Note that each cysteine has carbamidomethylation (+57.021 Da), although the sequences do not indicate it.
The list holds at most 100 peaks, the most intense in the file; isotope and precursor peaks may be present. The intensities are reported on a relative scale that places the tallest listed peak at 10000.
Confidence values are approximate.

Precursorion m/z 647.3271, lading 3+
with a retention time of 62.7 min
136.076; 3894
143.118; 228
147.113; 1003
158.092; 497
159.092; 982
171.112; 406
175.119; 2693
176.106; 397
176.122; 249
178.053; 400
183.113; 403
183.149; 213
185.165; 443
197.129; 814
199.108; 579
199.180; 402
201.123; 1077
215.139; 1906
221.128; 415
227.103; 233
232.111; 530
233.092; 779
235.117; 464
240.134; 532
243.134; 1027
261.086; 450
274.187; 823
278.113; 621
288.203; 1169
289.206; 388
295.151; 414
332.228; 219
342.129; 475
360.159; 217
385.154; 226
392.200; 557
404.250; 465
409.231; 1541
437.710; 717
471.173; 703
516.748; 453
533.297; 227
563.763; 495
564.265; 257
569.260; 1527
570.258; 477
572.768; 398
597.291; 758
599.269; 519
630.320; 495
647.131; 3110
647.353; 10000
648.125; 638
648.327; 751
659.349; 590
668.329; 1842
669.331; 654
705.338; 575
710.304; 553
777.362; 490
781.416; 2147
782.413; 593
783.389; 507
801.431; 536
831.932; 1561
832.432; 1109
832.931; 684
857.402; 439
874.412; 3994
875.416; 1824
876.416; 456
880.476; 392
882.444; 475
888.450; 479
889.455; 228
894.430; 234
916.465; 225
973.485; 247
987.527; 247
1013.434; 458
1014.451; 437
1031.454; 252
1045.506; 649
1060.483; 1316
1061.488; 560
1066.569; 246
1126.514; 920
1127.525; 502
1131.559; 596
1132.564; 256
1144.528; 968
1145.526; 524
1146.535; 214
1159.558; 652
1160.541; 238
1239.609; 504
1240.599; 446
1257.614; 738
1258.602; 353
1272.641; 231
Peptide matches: {"YNPLRDDWVLVCPHR": "99%"}
PTMs: only the fixed ones
Chemical formula: C87H130N26O23S
Precursor error: +3.7 ppm
Matched intensity: 42%
Bond coverage: 9 of 14
Precursor neutral mass: 1938.959 Da
Fragment annotation:
b(7): 874.412
immonium Y: 136.076
y(1): 175.119
y(6): 781.416
y(5): 668.329
b(7) isotope: 875.416
y(13)(2+): 831.932
y(3): 409.231
y(4): 569.260
b(8): 1060.483
y(13)(2+) isotope: 832.432
immonium W: 159.092
b(7)(2+): 437.710
y(13)(2+) 2nd isotope: 832.931
y(5) isotope: 669.331
b(9): 1159.558
b(2): 278.113
a(9): 1131.559
y(6) isotope: 782.413
b(8) isotope: 1061.488
y(3)-17: 392.200
y(12)(2+): 783.389
y(1)-17: 158.092
y(4) isotope: 570.258
int. PH: 235.117
b(7) 2nd isotope: 876.416
b(2)-17: 261.086
y(2)-17: 295.151
y(7): 880.476
a(9) isotope: 1132.564
y(1) isotope: 176.122
y(8): 1066.569
b(10): 1272.641

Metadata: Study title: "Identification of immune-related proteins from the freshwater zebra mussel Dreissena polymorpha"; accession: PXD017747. The material is from Dreissena polymorpha. The proteins were cleaved with trypsin. What were the spectra measured on? Q Exactive HF.